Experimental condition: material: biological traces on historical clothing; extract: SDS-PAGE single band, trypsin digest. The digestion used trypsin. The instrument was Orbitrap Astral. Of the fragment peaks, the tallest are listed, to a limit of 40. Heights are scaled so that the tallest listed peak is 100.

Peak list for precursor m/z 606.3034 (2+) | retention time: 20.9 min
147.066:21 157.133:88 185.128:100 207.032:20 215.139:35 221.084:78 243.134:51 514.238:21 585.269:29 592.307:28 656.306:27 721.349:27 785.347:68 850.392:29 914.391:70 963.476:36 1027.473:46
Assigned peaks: 585.269 y5 | 656.306 y6 +A | 785.347 y7 +E | 914.391 y8 +E | 1027.473 y9 +L | 185.128 b2 +LA | 592.307 y6-CH4SO | 721.349 y7-CH4SO | 850.392 y8-CH4SO | 963.476 y9-CH4SO | 157.133 a2 | 215.139 internal LE-CO | 243.134 internal LE
Putative peptide: LALEEAAM[Oxidation]GYK [0.99]
PTMs: oxidation on M8
Calculated monoisotopic mass: 1210.5904 Da
Precursor error: +1.5 ppm
Bonds covered: 5 of 10